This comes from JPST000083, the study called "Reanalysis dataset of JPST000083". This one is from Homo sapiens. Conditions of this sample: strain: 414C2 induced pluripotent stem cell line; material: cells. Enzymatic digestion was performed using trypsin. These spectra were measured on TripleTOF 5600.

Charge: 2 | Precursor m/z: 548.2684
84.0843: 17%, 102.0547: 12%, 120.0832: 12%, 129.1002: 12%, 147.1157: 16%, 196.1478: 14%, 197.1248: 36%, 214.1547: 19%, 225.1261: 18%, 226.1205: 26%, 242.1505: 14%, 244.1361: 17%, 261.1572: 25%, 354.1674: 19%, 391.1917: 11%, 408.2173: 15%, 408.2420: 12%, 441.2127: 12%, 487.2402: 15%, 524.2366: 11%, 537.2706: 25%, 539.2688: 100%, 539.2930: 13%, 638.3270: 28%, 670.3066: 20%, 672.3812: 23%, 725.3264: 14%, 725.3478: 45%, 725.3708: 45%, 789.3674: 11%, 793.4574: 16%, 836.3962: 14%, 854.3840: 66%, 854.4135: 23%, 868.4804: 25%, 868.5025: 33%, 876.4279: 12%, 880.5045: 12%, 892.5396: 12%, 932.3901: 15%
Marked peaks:
147.1157 y1 +K
261.1572 y2 +N
408.2173 y3 +F
537.2706 y4 +E
638.3270 y5 +T
725.3478 y6 +S
854.3840 y7 +E
242.1505 b2 +QL
391.1917 y3-NH3
225.1261 b2-NH3
354.1674 b3-NH3
670.3066 b6-H2O
932.3901 b8-NH3
214.1547 a2
539.2688 p-H2O 2+
102.0547 Imm-E
120.0832 Imm-F
Leading candidate: QLESTEFNK [high, 99%]
Modified residues: none; Chemical formula: C47H74N12O18; Cleavages seen: 7 of 8; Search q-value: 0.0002; Precursor neutral mass: 1094.522 Da